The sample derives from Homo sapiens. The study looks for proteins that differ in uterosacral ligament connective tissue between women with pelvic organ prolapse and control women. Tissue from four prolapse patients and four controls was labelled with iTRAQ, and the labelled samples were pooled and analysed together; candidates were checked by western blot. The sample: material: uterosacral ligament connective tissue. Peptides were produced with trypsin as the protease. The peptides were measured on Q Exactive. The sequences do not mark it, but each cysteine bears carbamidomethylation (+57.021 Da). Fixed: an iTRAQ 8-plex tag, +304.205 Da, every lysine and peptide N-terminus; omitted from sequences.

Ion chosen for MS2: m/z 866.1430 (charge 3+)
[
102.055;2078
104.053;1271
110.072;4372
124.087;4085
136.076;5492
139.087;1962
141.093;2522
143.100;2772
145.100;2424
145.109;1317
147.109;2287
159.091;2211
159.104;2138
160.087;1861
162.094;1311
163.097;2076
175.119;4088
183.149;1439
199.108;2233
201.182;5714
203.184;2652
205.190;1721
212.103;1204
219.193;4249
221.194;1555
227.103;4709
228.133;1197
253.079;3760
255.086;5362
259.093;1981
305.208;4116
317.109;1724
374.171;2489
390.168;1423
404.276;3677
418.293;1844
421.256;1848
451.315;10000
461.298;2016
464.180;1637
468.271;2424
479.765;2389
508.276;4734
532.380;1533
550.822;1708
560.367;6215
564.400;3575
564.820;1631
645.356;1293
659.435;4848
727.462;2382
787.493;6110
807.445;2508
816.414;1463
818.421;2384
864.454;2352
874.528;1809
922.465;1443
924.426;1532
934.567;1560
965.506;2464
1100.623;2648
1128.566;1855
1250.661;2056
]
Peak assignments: 451.315 (y1 +K); 564.400 (y2 +L); 727.462 (y3 +Y); 874.528 (y4 +F); 1100.623 (y6 +PE); 404.276 (b1 +V); 461.298 (b2 +G); 560.367 (b3 +V); 659.435 (b4 +V); 787.493 (b5 +Q); 934.567 (b6 +F); 1250.661 (b9 +SND); 317.109 (int. SND); 374.171 (int. FPE); 102.055 (immonium E); 136.076 (immonium Y)
Best candidate: VGVVQFSNDVFPEFYLK
Posterior probability: 99%
Alternative assignments: none found
PTMs: only the fixed ones
Molecular formula: C110[13C]14H186N26[15N]2O32
Matched intensity: 33%
Backbone bonds with an ion: 12 of 16
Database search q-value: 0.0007
Protein: Collagen alpha-3(VI) chain (COL6A3, P12111)
Position in protein: 1475-1491
Taxon: Homo sapiens
Measured neutral mass: 2595.407 Da